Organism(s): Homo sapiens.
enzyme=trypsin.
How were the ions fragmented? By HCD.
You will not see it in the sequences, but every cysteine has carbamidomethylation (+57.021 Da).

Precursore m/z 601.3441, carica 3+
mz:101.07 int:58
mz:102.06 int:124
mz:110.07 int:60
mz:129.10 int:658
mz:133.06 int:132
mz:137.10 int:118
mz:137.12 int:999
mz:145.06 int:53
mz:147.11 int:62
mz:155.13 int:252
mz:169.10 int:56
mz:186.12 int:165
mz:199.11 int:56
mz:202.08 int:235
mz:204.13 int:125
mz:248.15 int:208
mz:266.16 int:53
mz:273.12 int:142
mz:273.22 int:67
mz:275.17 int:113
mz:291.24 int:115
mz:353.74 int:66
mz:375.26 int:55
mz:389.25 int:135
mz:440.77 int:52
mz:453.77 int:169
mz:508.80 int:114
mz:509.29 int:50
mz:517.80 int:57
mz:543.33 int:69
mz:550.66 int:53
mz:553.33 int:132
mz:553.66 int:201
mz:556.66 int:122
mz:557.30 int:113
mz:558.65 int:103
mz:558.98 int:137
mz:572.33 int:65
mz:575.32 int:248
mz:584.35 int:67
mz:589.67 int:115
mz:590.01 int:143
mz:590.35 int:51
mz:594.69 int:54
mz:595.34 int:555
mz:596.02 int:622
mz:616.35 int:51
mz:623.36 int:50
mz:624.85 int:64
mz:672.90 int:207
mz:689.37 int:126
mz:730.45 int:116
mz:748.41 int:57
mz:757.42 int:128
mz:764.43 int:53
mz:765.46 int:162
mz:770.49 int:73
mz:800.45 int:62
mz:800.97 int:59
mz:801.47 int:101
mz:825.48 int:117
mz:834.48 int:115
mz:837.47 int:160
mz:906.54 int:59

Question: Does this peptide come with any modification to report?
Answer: Nope.

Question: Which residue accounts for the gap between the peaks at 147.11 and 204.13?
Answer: They sit 57.02 apart, and that matches glycine (G) (residue mass 57.02).

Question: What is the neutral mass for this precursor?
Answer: 1801.010 Da, obtained as 3 × (m/z − 1.00728).

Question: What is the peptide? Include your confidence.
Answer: SGGAGKVTKSAQKAQKAGK (99%)

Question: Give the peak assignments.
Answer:
101.07 → immonium Q
129.10 → y1-H2O
145.06 → b2
147.11 → y1
186.12 → y2-H2O
202.08 → b3
204.13 → y2
273.12 → b4
275.17 → y3
508.80 → y10 2+
553.33 → y17 3+
553.66 → y17 3+ iso1
557.30 → b7
572.33 → y18 3+
595.34 → prec-H2O 3+
623.36 → y12 2+
672.90 → y13 2+
730.45 → y7
764.43 → b16 2+
765.46 → y15 2+
800.97 → y16 2+
801.47 → y16 2+ iso1